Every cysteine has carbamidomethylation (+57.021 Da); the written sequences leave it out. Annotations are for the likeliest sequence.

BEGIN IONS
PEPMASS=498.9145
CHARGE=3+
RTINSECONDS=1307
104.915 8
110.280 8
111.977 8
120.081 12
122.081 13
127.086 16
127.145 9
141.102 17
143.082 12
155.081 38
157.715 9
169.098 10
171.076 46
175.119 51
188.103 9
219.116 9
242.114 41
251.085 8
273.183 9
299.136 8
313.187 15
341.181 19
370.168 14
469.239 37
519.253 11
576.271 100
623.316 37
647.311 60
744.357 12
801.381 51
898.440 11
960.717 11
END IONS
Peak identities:
- 175.12: y1
- 519.25: y5
- 576.27: y6
- 647.31: y7
- 744.36: y8
- 801.38: y9
- 898.44: y10
- 242.11: b3
- 299.14: b4
- 370.17: b5
- 469.24: b6
- 127.09: internal-PG-CO
- 141.10: internal-AP-CO
- 143.08: internal-P(ox)G-CO
- 155.08: internal-PG
- 169.10: internal-AP
- 171.08: internal-P(ox)G
- 341.18: internal-P(ox)GAV
Match: GAP(ox)GAVGAPGPAGATGDR
Probability: 70%

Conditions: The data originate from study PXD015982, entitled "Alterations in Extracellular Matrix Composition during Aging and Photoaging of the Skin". Sample source (organism): Homo sapiens. The study examines how intrinsic aging and photoaging change the proteomic composition of the human dermal extracellular matrix. Skin from six donors in two groups (likely young and aged) was sampled at the hip, the inner arm (sun-protected) and the forearm (sun-exposed). Each sample was split into sequential cellular, soluble ECM and insoluble ECM fractions, which were analysed separately. Recorded for this sample: material: skin, hip; extract: insoluble ECM fraction (CNBr digest). Proteins were digested with trypsin. Acquisition details: instrument LTQ Orbitrap Velos, fragmentation HCD.